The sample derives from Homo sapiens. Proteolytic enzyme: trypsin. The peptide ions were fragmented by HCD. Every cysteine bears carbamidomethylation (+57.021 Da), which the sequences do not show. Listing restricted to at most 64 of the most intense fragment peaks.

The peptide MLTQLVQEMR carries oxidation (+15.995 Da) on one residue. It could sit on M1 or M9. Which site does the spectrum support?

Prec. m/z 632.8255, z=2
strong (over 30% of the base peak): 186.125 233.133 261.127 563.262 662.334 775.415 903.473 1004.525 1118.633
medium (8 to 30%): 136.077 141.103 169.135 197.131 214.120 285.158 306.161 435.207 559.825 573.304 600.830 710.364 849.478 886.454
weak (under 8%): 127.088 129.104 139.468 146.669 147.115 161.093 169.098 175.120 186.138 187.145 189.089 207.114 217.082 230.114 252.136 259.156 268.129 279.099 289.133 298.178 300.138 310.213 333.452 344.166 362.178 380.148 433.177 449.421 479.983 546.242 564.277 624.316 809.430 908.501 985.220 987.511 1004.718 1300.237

The modification is on M1: M(+15.99)LTQLVQEMR. Supporting ion data: y(5) at 662.334, y(7) at 903.473 and y(8) at 1004.525. Fit: M1, not M9.

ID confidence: 0.99
Fragment matches:
y(1)	175.120
b(2)-CH4SO	197.131
int(TQ)	230.114
a(2)	233.133
b(2)	261.127
y(2)-NH3	289.133
b(3)-CH4SO	298.178
y(2)	306.161
b(3)-H2O	344.166
b(3)	362.178
y(3)	435.207
y(4)-NH3	546.242
y(4)	563.262
precursor-CH4SO^2+	600.830
precursor-NH3^2+	624.316
y(5)	662.334
y(6)	775.415
y(7)-NH3	886.454
y(7)	903.473
y(8)-NH3	987.511
y(8)	1004.525